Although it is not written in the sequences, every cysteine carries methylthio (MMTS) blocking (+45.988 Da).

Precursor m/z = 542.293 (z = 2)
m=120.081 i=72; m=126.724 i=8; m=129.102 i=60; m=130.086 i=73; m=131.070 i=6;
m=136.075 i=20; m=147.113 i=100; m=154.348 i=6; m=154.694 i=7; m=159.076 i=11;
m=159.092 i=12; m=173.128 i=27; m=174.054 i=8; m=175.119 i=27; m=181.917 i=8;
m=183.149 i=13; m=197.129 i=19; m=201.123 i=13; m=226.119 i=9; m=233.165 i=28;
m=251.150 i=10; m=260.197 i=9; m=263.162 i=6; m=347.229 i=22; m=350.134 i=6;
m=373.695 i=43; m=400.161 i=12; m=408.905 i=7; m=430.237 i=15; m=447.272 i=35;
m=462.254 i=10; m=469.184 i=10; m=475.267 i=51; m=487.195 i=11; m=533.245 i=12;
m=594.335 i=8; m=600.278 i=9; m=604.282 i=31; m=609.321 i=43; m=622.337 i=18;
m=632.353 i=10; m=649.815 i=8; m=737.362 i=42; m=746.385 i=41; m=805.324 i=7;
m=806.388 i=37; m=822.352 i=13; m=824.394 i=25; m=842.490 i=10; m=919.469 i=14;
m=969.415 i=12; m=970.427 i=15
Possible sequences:
1. (pyro)-QLLHFDSLK: firm, 99%
PTMs: cyclisation to pyroglutamate on the N-terminus
Cleavages seen: 7 of 8
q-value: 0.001
Peak annotations:
120.081 imm F
129.102 y1-H2O
130.086 y1-NH3
147.113 y1
173.128 internal SL-CO
197.129 a2
201.123 internal SL
251.150 internal LH
260.197 y2
347.229 y3
350.134 internal FDS
373.695 y6++
400.161 internal HFD
430.237 y7++
447.272 a4
462.254 y4
475.267 b4
487.195 internal HFDS
609.321 y5
622.337 b5
737.362 b6
746.385 y6
806.388 b7-H2O
824.394 b7
919.469 b8-H2O

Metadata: The sample analysed here came from Marchantia polymorpha. The proteins were cleaved with trypsin. Measured on Orbitrap Exploris 480 (HCD).